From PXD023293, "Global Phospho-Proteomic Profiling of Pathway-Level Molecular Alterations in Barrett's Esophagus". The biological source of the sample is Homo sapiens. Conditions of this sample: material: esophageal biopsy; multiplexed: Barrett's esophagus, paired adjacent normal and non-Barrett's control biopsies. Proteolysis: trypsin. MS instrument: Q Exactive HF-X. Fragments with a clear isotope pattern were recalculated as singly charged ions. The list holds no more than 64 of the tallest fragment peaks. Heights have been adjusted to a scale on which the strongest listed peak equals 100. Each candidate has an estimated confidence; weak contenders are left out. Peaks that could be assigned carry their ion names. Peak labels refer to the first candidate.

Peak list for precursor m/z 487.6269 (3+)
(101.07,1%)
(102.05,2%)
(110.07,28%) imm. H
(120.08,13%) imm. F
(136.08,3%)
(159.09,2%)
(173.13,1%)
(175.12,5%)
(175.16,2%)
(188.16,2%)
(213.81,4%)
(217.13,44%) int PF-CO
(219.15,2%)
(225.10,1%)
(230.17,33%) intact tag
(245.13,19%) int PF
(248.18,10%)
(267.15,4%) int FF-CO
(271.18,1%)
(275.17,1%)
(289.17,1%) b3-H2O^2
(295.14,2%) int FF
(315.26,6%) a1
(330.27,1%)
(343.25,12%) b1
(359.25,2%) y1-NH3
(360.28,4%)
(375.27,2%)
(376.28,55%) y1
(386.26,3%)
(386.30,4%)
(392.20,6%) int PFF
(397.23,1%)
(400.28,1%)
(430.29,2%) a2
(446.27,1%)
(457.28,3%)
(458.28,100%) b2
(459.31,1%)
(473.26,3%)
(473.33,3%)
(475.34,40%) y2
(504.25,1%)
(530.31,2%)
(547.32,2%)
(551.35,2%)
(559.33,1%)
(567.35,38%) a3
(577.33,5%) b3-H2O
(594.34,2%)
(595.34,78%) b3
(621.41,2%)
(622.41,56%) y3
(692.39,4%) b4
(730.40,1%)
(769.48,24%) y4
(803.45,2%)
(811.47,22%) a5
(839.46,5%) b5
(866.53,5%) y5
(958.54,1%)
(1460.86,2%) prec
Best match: (tmt)-LDHPFFVK(tmt)
P(correct): 99%
Alternative assignments: n/a
Modified residues: a TMT 6/10/11-plex tag on the N-terminus and a TMT 6/10/11-plex tag on K8
Formula: C66[13C]8H111N13[15N]2O15
Monoisotopic mass: 1459.8593 Da
Error: -0.3 ppm
Explained intensity: 88%
Bonds covered: 7 of 7
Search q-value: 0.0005
Order not shown by the fragments: none